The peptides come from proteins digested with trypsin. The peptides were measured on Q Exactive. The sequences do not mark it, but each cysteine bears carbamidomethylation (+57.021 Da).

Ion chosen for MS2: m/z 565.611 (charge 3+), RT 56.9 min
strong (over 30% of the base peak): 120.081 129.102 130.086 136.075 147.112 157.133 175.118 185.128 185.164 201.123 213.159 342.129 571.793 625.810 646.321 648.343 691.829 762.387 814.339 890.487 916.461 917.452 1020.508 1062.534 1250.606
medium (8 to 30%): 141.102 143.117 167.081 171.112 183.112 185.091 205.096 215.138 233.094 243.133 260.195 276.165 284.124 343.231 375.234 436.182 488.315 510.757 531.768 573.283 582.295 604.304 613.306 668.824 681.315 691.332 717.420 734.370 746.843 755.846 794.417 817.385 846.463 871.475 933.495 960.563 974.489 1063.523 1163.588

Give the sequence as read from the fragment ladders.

Precursor: m/z 565.611; charge: 3+; neutral mass: 1693.811 Da.

y series | from C-terminus | start H2O + H+ (19.018):
y1 175.118: +156.100 = R
y2 276.165: +101.047 = T
y3 375.234: +99.069 = V
y4 488.315: +113.081 = L/I
y5 648.343: +160.028 = C(+57.02)
y6 762.387: +114.044 = N
y7 890.487: +128.100 = K
y9 1062.534: +172.047 = possibly D + G (order not shown)
y10 1163.588: +101.054 = T
y11 1250.606: +87.018 = S
Step from the last y ion to MH+: 444.21 = a gap that this step does not resolve

The steps fix [444.21]ST[172.047]KNCLVTR, where a mass stands for residues that they leave open. L = Leu or Ile.

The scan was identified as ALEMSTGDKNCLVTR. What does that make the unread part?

444.21: ALEM, 444.204 by calculation
172.047: GD, 172.048 by calculation
Its calculated mass is 1693.813 Da, and the precursor gives 1693.811.

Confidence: 0.99
Assignments:
- 157.13: a2
- 175.12: y1
- 185.13: b2
- 276.17: y2
- 375.23: y3
- 488.32: y4
- 531.77: y9++
- 573.28: y10-H2O++
- 582.30: y10++
- 625.81: y11++
- 648.34: y5
- 691.33: y12++
- 746.84: y13-H2O++
- 755.85: y13++
- 762.39: y6
- 890.49: y7
- 1062.53: y9
- 1163.59: y10
- 1250.61: y11